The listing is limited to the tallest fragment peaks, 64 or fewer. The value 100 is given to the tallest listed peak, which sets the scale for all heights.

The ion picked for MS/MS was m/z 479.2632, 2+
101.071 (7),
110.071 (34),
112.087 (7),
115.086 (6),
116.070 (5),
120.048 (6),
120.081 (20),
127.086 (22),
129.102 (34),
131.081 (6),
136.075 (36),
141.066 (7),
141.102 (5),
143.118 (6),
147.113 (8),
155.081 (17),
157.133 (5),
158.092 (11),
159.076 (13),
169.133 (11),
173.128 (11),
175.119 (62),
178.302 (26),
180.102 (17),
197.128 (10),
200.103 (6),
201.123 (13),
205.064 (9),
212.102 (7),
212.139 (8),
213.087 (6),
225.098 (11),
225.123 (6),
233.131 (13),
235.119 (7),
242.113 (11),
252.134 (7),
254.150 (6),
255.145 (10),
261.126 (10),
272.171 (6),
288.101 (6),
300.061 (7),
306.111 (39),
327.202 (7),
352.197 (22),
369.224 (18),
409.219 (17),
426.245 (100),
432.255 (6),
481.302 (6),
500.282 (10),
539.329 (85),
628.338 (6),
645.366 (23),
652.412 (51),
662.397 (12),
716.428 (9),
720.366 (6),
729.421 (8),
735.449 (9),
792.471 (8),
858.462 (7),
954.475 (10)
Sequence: TGM(+15.99)IIGPPR
Conf.: near certain, 99%
Lower-ranked matches: none in contention
Mods: oxidation on M3 | Formula: C41H72N12O12S | Backbone bonds with an ion: 7 of 8 | From protein: UBC core domain-containing protein (O3P69_019331, A0AAW0SVC0) | Residues: 46-54 | Cleavage: one end was not made by the enzyme
Ions assigned: y(1) +R 175.119; y(2) +P 272.171; y(3) +P 369.224; y(4) +G 426.245; y(5) +I 539.329; y(6) +I 652.412; b(2) +TG 159.076; b(3) +M(+15.99) 306.111; y(1)-NH3 158.092; y(2)-NH3 255.145; y(3)-NH3 352.197; y(4)-NH3 409.219; y(7)-CH4SO 735.449; y(8)-CH4SO 792.471; b(2)-H2O 141.066; b(3)-CH4SO 242.113; b(3)-H2O 288.101; a(2) 131.081; int GP-CO 127.086; int GP 155.081; int GM(+15.99) 205.064; int M(+15.99)I-CO 233.131; int GPP 252.134; int M(+15.99)I 261.126; Imm-R-NH3 112.087

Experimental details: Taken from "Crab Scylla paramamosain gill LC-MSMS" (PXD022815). Sample origin: Scylla paramamosain. Proteolysis was carried out with trypsin. These are HCD spectra acquired on Orbitrap Fusion Lumos.